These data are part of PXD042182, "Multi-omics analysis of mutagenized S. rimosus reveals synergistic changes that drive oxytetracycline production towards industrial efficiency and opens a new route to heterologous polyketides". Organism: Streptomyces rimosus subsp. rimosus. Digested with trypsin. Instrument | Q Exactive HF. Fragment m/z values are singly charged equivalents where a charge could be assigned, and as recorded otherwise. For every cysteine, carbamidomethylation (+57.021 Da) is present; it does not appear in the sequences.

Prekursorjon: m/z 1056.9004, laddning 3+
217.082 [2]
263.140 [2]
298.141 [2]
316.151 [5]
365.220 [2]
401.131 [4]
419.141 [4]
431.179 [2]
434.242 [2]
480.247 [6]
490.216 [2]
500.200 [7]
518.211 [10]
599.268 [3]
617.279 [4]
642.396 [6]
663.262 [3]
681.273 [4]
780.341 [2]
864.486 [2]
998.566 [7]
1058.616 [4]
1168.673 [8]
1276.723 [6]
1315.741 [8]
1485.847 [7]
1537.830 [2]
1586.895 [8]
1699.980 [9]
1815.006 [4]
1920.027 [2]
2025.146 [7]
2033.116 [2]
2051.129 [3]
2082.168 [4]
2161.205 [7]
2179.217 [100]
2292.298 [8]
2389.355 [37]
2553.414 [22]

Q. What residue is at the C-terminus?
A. Lysine, i.e. K.

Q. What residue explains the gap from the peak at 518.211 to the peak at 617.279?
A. The residue matching the gap of 99.068 is valine (V), residue mass 99.068.

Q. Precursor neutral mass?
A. That works out to 3167.679 Da: (m/z − 1.00728) × 3.

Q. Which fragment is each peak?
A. y5 at 642.396, y9 at 998.566, y11 +GI at 1168.673, y12 +F at 1315.741, y14 +GL at 1485.847, y15 +T at 1586.895, y16 +L at 1699.980, y17 +D at 1815.006, y19 +PL at 2025.146, y20 +G at 2082.168, y21 +P at 2179.217, y22 +L at 2292.298, y23 +P at 2389.355, y24^2 +Y at 1276.723, b5 at 518.211, b6 +V at 617.279, b7 +Y at 780.341, y21-18 at 2161.205, b5-18 at 500.200, b6-18 at 599.268, a5 at 490.216, int SE at 217.082, int VY at 263.140, int SEV-18 at 298.141, int SEV at 316.151, int PLPG at 365.220, int SDSE at 419.141, int DSEV at 431.179, int PGPLD at 480.247

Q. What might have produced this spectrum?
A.
* VSDSEVYPLPGPLDLTGLFGIGALDRPELK [confident]

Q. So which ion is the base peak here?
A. The ion y21 accounts for m/z 2179.217: the last 21 residues (PGPLDLTGLFGIGALDRPELK), charge 1+.